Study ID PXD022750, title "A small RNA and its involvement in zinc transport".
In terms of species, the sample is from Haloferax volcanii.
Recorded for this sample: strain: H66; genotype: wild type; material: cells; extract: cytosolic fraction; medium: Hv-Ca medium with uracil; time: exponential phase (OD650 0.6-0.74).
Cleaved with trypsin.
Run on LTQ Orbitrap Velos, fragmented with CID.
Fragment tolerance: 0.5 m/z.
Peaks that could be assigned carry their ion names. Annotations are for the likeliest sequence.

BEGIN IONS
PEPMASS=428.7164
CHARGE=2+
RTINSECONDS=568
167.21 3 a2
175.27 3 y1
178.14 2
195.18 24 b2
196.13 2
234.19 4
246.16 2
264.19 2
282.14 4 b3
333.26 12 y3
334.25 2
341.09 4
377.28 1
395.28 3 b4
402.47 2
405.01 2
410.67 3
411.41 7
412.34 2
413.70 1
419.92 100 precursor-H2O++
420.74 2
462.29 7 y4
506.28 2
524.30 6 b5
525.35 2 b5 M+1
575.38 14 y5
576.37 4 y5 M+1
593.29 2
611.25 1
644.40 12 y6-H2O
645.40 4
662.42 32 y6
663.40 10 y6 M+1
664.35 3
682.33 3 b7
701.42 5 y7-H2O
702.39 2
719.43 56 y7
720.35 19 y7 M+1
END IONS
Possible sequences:
1. HGSLESAR - secure
PTMs: none
Chemical formula: C34H57N13O13
Intensity explained: 87%
Backbone bonds with an ion: 6 of 7
Protein match: Large ribosomal subunit protein uL16 (rpl10e, A0A558GA80)
Protein's organism: Haloferax volcanii
Measured neutral mass: 855.418 Da
Residues whose order the peaks leave open: S6-A7